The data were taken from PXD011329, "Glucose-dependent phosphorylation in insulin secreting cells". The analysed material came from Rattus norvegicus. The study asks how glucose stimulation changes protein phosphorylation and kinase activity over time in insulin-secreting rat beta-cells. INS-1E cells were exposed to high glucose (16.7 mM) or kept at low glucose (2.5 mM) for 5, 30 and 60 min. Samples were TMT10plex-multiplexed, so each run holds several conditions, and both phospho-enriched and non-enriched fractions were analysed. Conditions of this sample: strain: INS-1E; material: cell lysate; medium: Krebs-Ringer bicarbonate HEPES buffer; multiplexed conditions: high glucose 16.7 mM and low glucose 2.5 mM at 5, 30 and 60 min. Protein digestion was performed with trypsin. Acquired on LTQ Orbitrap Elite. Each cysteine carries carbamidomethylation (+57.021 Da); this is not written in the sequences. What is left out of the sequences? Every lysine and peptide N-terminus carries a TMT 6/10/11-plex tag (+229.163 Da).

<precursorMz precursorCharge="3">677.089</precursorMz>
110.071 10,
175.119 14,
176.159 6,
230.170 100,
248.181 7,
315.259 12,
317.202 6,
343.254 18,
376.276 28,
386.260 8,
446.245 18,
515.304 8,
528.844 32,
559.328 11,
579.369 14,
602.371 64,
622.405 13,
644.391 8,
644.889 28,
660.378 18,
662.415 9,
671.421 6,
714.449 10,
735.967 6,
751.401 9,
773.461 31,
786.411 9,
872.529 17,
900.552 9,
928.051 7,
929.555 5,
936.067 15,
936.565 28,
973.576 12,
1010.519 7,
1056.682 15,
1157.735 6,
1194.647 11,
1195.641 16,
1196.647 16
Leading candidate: SEITLVTPKPEK (near certain)
PTMs: only the fixed ones
Backbone bonds with an ion: 9 of 11
Protein match: Coatomer subunit gamma-2 (Copg2, D4ABY2)
Location: 590-601
Ions assigned: cleaved tag at 230.170; b(1) at 317.202; y(1) at 376.276; b(2) at 446.245; y(5)^2 at 528.844; b(3) at 559.328; y(6)^2 at 579.369; y(3) at 602.371; b(4) at 660.378; b(9)^2 at 714.449; y(9)^2 at 735.967; b(5) at 773.461; b(6) at 872.529; b(7) at 973.576; y(5) at 1056.682; y(6) at 1157.735